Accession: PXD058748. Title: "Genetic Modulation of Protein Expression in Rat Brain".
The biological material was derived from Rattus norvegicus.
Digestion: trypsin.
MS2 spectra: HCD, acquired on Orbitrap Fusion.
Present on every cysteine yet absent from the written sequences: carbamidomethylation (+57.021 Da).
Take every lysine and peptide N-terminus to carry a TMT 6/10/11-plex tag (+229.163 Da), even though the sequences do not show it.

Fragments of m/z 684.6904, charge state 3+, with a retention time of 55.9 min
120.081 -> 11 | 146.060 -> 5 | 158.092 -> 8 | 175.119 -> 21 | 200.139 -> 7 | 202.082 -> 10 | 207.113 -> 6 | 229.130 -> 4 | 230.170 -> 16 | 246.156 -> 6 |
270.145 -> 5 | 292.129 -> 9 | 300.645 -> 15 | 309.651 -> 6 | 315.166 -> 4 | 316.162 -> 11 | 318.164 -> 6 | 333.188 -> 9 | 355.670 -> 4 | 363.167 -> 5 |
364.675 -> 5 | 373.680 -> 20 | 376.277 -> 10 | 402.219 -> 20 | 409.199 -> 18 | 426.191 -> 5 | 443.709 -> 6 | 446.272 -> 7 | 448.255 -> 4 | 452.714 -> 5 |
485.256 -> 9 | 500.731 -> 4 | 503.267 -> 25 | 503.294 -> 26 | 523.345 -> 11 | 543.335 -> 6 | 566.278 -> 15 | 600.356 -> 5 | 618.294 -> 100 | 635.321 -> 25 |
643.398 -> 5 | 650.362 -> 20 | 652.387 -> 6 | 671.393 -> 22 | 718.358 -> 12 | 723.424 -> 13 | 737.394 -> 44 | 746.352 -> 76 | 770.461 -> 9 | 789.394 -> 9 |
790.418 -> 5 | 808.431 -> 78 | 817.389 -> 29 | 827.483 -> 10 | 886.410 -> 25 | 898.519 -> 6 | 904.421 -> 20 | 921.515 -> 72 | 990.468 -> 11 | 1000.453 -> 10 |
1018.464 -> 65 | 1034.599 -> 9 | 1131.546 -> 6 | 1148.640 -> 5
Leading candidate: GDTDQASNILASFGLSAR
Probability correct: 99%
Chemical formula: C84[13C]4H143N24[15N]O31; Matched intensity: 75%; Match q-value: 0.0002
Peak assignments: 175.12 y1 +R | 246.16 y2 +A | 333.19 y3 +S | 446.27 y4 +L | 503.29 y5 +G | 650.36 y6 +F | 737.39 y7 +S | 808.43 y8 +A | 921.52 y9 +L | 1034.60 y10 +I | 1148.64 y11 +N | 402.22 b2 +GD | 503.27 b3 +T | 618.29 b4 +D | 746.35 b5 +Q | 817.39 b6 +A | 904.42 b7 +S | 1018.46 b8 +N | 1131.55 b9 +I | 158.09 y1-NH3 | 229.13 y2-NH3 | 316.16 y3-NH3 | 790.42 y8-H2O | 485.26 b3-H2O | 886.41 b7-H2O | 1000.45 b8-H2O | 718.36 a5 | 789.39 a6 | 990.47 a8 | 202.08 internal SN | 292.13 internal SFG | 315.17 internal SNI | 363.17 internal ASFG | 120.08 imm. F | 230.17 tag ion